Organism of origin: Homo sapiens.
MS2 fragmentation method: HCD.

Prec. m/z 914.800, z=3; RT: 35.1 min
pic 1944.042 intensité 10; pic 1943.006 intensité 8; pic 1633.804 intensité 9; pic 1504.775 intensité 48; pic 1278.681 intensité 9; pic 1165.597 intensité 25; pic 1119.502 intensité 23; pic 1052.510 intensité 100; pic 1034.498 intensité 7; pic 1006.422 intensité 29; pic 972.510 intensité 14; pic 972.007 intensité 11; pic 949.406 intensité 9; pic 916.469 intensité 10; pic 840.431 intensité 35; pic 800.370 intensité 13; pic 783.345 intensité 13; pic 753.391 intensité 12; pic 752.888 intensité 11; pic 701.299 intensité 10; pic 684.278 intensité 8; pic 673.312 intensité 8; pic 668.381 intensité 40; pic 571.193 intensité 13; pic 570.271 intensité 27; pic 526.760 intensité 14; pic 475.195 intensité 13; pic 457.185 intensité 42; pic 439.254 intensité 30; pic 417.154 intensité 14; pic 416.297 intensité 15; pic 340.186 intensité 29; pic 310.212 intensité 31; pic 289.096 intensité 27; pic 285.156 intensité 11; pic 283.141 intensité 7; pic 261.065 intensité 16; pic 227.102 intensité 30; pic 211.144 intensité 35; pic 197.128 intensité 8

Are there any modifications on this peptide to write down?
Yes, this peptide has carbamidomethylation on C1.

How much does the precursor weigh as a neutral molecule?
The value is 2741.378 Da, the product of (m/z − 1.00728) and 3.

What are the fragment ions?
ion	m/z
VP internal	197.13
PI internal	211.14
EP internal	227.10
NGI internal	285.16
b2	289.10
IVP internal	310.21
PEI internal	340.19
y3	416.30
b3	417.15
PIVE internal	439.25
y9(2+)	526.76
b5-17	571.19
y5	668.38
b6-17	684.28
b6	701.30
y13(2+)	752.89
y13(2+) 13C	753.39
b7-17	783.35
b7	800.37
y7	840.43
y17(2+)	972.01
y17(2+) 13C	972.51
y9-18	1034.50
y9	1052.51
y10	1165.60
y11	1278.68
y13	1504.78
y14	1633.80
y17	1943.01

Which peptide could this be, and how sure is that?
1) C[Carbamidomethyl]QQNGIVPIVEPEILPDGDHDLKR, probability 99%

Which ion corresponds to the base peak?
Peak at m/z 1052.510, assigned y9: the last 9 residues (PDGDHDLKR), charge 1+.

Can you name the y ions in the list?
y3, y5, y7, y9, y10, y11, y13, y14 and y17.

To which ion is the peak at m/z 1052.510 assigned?
That peak, m/z 1052.510, is y9: the last 9 residues (PDGDHDLKR), charge 1+.